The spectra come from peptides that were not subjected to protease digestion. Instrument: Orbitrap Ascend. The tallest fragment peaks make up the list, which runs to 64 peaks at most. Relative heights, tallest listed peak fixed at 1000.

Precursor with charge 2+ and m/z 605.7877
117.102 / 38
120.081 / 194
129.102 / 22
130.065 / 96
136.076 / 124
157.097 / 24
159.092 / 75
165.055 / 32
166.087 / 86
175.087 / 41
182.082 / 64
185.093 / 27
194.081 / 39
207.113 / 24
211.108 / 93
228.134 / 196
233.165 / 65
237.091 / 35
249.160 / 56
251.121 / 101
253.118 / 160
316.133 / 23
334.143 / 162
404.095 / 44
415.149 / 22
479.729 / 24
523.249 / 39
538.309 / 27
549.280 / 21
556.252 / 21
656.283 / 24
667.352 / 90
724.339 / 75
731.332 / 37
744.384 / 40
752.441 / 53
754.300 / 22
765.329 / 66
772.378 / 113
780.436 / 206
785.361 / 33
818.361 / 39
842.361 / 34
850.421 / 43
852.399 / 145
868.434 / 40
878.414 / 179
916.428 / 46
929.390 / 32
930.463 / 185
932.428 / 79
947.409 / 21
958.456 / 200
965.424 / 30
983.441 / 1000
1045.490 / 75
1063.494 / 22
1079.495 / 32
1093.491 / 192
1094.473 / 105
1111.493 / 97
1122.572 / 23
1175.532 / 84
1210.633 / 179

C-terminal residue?
Phenylalanine (F)

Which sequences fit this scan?
  VQMQREWSF (prob. 99%)

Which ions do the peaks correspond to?
imm(F) = 120.081; imm(W) = 159.092; y(1)+ = 166.087; b(2)-NH3+ = 211.108; b(2)+ = 228.134; y(2)+ = 253.118; b(7)++ = 479.729; b(8)++ = 523.249; y(8)++ = 556.252; y(5)+ = 724.339; a(6)+ = 744.384; b(6)+ = 772.378; y(6)+ = 852.399; a(7)+ = 930.463; b(7)+ = 958.456; y(7)-H2O+ = 965.424; y(7)+ = 983.441; b(8)+ = 1045.490; y(8)-H2O+ = 1093.491; y(8)-NH3+ = 1094.473; y(8)+ = 1111.493